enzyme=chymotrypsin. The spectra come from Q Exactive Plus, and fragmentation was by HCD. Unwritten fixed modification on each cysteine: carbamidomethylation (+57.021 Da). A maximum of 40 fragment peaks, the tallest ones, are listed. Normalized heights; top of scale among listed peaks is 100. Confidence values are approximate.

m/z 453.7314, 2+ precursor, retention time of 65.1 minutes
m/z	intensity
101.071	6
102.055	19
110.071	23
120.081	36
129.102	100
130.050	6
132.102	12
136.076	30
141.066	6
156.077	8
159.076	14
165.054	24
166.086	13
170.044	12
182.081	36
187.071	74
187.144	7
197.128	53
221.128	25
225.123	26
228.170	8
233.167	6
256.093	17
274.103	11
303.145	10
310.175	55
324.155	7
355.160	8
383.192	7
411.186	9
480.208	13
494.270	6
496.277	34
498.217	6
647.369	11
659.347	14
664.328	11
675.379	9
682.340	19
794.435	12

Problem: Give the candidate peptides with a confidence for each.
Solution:
1. (-17.03)-QLGESVKY 99%

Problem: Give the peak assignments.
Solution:
* 101.071 = imm(Q)
* 102.055 = imm(E)
* 136.076 = imm(Y)
* 182.081 = y1
* 197.128 = a2
* 225.123 = b2
* 256.093 = GES-H2O internal
* 274.103 = GES internal
* 310.175 = y2
* 383.192 = a4
* 411.186 = b4
* 480.208 = b5-H2O
* 496.277 = y4
* 498.217 = b5
* 664.328 = y6-H2O
* 682.340 = y6

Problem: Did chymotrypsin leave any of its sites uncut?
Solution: 1 found, after L2.

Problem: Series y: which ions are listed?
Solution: y1, y2, y4 and y6.

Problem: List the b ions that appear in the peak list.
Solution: b2, b4 and b5.

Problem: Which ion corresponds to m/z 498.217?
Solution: m/z 498.217 is labelled b5, which refers to the first 5 residues (QLGES), charge 1+.